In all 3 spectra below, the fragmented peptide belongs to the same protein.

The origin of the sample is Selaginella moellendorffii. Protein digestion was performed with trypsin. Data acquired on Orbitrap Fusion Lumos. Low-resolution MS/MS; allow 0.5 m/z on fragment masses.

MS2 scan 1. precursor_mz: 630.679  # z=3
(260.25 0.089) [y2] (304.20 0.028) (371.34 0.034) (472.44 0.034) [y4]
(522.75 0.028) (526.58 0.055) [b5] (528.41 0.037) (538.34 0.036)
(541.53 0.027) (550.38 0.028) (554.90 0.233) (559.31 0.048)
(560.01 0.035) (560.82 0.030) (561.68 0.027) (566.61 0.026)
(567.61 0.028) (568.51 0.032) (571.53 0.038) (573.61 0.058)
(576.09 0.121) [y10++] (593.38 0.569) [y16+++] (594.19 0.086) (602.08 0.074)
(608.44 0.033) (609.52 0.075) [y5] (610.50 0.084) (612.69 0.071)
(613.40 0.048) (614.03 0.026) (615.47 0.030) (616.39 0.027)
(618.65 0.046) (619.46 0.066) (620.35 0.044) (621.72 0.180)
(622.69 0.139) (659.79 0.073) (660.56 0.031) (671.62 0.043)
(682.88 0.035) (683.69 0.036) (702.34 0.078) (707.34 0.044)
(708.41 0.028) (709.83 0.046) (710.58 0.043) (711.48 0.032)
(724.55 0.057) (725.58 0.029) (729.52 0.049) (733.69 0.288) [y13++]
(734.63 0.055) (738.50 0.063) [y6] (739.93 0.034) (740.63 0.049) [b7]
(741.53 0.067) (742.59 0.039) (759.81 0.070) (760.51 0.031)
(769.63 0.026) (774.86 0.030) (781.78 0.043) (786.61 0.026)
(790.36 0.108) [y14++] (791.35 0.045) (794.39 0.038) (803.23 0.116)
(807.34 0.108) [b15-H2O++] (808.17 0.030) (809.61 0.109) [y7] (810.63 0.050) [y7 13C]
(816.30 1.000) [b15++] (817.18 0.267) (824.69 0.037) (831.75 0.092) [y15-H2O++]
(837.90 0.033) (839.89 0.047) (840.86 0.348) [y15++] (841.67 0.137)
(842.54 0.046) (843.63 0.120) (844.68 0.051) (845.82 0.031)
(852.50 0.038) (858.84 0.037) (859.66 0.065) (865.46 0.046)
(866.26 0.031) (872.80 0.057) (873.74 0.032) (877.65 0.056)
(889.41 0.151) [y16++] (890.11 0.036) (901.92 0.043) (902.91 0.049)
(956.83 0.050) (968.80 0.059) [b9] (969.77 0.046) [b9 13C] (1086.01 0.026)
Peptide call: LPTITVDEVLAEHPDIK, 99%

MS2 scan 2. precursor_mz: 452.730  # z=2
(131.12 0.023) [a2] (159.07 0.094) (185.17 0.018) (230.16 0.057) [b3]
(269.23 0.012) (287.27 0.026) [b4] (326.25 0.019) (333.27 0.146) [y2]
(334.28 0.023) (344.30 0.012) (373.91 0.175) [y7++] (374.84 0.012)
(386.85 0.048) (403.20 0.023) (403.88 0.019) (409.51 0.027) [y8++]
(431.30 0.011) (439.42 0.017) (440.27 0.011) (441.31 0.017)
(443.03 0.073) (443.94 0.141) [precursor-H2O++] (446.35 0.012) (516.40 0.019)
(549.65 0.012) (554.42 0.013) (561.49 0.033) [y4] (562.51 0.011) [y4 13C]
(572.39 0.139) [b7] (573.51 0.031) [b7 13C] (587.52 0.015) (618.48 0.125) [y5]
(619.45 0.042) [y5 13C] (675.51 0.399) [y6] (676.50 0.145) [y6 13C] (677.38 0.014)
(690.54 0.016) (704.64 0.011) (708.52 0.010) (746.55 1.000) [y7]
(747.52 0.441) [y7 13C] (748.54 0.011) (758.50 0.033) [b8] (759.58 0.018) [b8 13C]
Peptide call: SAAGGLDWK, 99%

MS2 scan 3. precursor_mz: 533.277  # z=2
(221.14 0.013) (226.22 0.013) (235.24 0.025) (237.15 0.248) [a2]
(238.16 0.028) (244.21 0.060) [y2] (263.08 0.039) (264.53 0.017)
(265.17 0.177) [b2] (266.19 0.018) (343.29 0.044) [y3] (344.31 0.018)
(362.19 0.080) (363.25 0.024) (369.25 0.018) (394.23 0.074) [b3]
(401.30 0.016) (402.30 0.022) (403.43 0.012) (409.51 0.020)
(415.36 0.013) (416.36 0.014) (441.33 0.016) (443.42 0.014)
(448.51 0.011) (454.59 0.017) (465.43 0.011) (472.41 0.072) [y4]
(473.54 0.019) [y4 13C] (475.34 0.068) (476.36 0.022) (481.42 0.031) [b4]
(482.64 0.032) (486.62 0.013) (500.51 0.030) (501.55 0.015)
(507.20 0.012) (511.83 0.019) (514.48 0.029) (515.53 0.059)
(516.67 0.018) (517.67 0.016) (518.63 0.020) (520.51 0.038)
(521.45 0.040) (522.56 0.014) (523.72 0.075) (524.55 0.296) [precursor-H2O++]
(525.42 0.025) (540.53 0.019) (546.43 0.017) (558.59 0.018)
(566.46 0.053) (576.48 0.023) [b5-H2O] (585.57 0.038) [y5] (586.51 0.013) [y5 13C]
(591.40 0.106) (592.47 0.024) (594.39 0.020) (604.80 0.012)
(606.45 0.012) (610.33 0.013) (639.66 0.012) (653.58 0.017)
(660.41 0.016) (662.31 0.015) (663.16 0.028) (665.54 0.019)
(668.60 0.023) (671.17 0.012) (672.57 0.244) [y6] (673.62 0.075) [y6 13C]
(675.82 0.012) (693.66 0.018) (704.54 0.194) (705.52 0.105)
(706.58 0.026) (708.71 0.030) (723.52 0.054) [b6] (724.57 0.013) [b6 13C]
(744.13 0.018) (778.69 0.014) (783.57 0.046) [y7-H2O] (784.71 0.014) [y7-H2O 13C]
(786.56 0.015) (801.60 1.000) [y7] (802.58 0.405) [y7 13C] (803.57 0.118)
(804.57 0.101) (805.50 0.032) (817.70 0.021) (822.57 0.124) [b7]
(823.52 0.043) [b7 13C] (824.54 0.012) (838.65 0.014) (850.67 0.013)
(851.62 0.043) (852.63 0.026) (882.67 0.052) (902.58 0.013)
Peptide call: TYESIEVPK, 99%

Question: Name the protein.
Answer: Uncharacterized protein (SELMODRAFT_233415, D8S8T4).

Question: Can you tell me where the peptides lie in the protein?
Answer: SAAGGLDWK (20-28), TYESIEVPK (92-100), LPTITVDEVLAEHPDIK (148-164).

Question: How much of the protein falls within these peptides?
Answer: The peptides include 35 of the 188 residues of the protein (19%).